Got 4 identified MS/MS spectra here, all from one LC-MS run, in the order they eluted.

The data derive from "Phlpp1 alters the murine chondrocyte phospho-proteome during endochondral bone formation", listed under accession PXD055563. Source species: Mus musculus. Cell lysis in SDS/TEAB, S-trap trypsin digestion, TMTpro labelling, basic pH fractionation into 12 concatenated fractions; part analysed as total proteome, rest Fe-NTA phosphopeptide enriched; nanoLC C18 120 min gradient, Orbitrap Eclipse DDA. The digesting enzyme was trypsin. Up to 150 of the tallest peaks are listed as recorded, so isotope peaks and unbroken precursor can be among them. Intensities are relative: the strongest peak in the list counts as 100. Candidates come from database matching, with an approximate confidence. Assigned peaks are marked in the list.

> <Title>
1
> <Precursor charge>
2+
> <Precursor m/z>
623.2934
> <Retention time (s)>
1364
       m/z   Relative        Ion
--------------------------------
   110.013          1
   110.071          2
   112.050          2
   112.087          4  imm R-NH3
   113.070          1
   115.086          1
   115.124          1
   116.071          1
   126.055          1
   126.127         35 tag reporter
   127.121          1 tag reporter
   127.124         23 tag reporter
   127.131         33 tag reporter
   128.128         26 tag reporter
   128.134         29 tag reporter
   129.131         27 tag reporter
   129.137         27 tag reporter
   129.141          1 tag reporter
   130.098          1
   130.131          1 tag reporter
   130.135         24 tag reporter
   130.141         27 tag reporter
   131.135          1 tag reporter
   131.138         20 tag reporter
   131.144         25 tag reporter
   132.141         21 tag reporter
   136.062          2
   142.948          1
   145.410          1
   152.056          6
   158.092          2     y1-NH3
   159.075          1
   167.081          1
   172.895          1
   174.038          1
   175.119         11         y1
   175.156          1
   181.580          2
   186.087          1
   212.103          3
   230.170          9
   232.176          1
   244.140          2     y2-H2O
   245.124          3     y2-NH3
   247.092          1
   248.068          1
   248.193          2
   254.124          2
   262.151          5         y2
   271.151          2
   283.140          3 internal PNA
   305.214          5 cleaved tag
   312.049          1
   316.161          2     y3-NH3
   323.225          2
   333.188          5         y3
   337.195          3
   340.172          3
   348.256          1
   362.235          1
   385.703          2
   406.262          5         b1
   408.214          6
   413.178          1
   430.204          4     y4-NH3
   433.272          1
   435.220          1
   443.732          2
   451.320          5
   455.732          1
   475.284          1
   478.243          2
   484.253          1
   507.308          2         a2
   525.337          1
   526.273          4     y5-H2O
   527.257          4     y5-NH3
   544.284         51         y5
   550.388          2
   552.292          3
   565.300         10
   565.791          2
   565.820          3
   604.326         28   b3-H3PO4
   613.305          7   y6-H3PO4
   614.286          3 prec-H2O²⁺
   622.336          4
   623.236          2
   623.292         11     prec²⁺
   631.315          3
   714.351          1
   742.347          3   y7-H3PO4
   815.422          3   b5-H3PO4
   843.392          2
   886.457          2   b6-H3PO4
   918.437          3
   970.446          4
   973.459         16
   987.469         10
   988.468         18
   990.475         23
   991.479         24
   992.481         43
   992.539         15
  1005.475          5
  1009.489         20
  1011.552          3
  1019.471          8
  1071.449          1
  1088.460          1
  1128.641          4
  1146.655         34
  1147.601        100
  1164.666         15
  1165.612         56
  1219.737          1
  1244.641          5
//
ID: [+304.2071]-TES[+79.9663]PNASR - 98%
Modified residues: a TMTpro tag on the N-terminus and phosphorylation on S3
Bond coverage: 5 of 7
Protein match: Bridge-like lipid transfer protein family member 1 (Bltp1, A2AAE1)
Residues the ladder does not order: E2-S3, P4-N5

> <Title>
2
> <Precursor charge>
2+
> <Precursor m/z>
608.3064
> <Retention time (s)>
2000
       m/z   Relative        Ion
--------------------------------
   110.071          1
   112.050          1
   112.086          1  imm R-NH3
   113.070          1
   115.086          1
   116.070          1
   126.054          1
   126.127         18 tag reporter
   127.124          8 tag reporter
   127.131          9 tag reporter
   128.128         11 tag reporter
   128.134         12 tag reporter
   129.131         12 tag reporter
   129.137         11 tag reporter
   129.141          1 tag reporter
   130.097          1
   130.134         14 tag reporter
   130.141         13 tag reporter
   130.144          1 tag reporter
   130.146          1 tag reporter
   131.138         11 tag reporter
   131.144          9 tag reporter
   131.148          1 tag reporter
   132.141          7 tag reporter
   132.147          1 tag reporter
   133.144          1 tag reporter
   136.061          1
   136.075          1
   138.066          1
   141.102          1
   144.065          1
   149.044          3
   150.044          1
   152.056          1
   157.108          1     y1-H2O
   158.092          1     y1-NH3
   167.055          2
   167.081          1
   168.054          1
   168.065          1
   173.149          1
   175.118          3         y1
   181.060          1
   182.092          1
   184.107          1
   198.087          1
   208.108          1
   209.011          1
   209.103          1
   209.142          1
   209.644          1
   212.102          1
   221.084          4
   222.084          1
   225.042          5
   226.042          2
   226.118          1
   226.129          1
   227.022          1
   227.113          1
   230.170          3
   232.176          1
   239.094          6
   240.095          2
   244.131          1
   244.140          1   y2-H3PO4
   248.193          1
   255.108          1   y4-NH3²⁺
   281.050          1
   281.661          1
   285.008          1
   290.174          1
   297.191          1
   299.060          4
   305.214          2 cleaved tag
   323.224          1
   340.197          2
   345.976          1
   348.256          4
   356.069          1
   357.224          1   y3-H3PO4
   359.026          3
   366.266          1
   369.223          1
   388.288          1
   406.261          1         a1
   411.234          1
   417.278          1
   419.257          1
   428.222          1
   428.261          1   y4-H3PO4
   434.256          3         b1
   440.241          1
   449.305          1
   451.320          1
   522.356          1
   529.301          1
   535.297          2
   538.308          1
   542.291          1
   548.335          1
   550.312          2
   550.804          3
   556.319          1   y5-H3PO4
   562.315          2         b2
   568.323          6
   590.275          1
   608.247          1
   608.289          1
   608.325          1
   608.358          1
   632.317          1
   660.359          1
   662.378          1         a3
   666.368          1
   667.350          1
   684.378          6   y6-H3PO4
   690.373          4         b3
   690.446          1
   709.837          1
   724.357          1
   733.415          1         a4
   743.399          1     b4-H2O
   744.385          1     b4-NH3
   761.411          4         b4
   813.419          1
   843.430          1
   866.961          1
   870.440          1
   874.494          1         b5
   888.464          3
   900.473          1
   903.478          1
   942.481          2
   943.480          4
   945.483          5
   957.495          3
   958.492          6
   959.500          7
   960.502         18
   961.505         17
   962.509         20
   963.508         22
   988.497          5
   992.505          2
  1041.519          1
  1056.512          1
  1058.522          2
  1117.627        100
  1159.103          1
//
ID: [+304.2071]-EQQALS[+79.9663]R - 90%
Modified residues: a TMTpro tag on the N-terminus and phosphorylation on S6
Bond coverage: 6 of 6
Protein match: Procollagen galactosyltransferase 1 (Colgalt1, Q8K297)
Residues the ladder does not order: none

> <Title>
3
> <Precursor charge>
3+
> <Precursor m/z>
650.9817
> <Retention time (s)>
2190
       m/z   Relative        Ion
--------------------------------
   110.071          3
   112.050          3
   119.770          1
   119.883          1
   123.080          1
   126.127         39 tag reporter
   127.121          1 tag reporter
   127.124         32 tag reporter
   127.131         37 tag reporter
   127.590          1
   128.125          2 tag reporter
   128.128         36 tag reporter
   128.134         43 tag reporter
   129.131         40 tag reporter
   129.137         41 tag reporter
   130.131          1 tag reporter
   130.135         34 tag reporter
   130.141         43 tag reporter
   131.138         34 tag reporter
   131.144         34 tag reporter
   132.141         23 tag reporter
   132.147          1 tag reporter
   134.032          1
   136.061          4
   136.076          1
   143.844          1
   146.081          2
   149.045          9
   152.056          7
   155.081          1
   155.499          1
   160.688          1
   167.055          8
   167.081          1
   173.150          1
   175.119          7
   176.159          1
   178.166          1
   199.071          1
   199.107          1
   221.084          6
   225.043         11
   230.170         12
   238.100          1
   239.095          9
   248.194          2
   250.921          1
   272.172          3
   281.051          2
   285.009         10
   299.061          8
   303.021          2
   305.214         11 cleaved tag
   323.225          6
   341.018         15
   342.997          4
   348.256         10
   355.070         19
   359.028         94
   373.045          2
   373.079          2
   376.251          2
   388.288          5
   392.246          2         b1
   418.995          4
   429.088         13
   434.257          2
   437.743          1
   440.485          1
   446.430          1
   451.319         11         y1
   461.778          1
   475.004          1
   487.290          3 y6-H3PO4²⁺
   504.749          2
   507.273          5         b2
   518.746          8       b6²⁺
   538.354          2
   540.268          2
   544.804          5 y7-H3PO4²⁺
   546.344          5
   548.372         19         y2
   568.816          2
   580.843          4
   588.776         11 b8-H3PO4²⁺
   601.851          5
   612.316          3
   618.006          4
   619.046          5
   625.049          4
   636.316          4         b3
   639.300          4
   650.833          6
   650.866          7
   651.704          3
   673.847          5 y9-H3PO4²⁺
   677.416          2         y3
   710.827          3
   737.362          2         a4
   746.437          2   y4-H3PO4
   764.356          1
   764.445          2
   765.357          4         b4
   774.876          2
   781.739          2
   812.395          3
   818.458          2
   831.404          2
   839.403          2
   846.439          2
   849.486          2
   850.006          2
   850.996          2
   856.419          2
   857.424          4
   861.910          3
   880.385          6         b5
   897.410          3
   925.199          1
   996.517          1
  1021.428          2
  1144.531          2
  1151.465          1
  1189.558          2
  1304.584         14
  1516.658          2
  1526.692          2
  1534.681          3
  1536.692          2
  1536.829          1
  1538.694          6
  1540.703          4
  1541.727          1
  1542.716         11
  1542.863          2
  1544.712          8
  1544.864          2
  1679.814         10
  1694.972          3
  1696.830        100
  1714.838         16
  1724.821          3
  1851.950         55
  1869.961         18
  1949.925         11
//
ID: [+304.2071]-SDEEDRAS[+79.9663]EPK[+304.2071] - 90%
Modified residues: a TMTpro tag on the N-terminus, phosphorylation on S8 and a TMTpro tag on K11
Bond coverage: 9 of 10
Protein match: Zinc finger CCCH domain-containing protein 18 (Zc3h18, Q0P678)
Residues the ladder does not order: A7-S8

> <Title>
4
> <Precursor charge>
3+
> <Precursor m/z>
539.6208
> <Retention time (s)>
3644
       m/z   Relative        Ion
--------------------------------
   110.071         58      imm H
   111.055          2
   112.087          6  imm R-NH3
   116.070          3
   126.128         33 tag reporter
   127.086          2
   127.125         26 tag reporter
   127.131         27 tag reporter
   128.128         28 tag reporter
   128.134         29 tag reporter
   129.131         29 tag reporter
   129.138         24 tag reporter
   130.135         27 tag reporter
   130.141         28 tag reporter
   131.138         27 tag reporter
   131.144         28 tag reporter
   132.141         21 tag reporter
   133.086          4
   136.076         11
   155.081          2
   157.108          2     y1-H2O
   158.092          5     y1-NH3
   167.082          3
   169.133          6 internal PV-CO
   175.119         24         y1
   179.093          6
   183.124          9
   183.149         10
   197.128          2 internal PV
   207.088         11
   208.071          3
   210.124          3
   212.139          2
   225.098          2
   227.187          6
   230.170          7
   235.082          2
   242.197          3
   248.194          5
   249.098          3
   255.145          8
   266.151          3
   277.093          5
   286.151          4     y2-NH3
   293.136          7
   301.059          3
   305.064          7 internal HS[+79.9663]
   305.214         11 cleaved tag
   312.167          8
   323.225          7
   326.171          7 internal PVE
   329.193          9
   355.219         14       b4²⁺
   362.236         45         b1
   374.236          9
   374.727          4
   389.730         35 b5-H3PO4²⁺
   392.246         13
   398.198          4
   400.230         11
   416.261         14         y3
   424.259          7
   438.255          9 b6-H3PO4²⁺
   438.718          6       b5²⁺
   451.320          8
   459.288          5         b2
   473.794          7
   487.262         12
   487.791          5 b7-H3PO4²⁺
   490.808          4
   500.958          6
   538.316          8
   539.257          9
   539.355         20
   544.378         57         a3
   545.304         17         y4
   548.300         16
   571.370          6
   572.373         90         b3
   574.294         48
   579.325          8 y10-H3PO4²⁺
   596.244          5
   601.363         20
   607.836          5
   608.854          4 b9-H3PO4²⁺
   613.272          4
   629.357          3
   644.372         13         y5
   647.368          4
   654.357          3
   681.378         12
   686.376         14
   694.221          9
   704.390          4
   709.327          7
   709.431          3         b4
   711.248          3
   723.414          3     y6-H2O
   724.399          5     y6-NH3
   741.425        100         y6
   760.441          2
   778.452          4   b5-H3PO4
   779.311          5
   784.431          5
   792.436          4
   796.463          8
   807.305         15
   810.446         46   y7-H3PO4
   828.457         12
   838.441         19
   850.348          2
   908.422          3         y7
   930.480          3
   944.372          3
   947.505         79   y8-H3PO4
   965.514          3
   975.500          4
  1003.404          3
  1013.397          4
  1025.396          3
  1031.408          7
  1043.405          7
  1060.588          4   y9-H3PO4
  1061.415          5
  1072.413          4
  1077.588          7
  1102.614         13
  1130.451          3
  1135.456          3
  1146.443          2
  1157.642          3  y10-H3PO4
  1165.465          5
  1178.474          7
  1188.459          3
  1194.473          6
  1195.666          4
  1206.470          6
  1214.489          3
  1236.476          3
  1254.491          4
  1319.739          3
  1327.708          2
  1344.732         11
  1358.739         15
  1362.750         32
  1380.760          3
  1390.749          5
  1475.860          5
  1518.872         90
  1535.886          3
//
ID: [+304.2071]-GPIHS[+79.9663]PVELQR - 99%
Modified residues: a TMTpro tag on the N-terminus and phosphorylation on S5
Bond coverage: 9 of 10
Protein match: Nuclear factor interleukin-3-regulated protein (Nfil3, O08750)
Residues the ladder does not order: L9-Q10